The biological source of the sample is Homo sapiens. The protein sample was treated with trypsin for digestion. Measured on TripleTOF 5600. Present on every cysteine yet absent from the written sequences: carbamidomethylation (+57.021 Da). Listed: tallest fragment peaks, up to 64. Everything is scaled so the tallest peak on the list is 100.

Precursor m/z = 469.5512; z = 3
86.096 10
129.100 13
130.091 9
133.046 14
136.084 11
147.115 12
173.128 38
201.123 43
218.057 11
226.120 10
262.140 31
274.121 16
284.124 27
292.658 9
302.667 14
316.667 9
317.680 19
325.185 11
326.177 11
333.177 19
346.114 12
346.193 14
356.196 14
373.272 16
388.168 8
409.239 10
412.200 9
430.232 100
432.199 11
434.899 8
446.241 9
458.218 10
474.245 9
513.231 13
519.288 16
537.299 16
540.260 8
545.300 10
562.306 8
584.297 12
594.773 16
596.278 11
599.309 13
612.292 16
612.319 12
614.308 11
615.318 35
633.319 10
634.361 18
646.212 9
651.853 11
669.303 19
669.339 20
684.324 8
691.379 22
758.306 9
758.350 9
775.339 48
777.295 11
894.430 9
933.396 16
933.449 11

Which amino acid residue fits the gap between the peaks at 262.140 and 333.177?
The gap amounts to 71.037; the matching residue is alanine (A) at residue mass 71.037.

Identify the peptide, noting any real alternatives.
TVLCGTCGQPADK (confidence 99%)

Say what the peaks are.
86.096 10 imm(L/I)
129.100 13 none
130.091 9 none
133.046 14 none
136.084 11 none
147.115 12 y1
173.128 38 a2
201.123 43 b2
218.057 11 none
226.120 10 none
262.140 31 y2
274.121 16 none
284.124 27 int PAD
292.658 9 none
302.667 14 none
316.667 9 none
317.680 19 none
325.185 11 none
326.177 11 none
333.177 19 y3
346.114 12 none
346.193 14 none
356.196 14 none
373.272 16 none
388.168 8 y7 2+
409.239 10 none
412.200 9 none
430.232 100 y4
432.199 11 none
434.899 8 none
446.241 9 a4
458.218 10 none
474.245 9 b4
513.231 13 none
519.288 16 none
537.299 16 none
540.260 8 none
545.300 10 none
562.306 8 none
584.297 12 none
594.773 16 none
596.278 11 none
599.309 13 none
612.292 16 none
612.319 12 none
614.308 11 b6-H2O
615.318 35 y6
633.319 10 none
634.361 18 none
646.212 9 none
651.853 11 none
669.303 19 none
669.339 20 none
684.324 8 none
691.379 22 none
758.306 9 y7-NH3
758.350 9 none
775.339 48 y7
777.295 11 none
894.430 9 none
933.396 16 y9
933.449 11 none

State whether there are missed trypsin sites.
No.

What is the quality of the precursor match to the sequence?
Theoretical m/z 469.5516; mass error -0.9 ppm.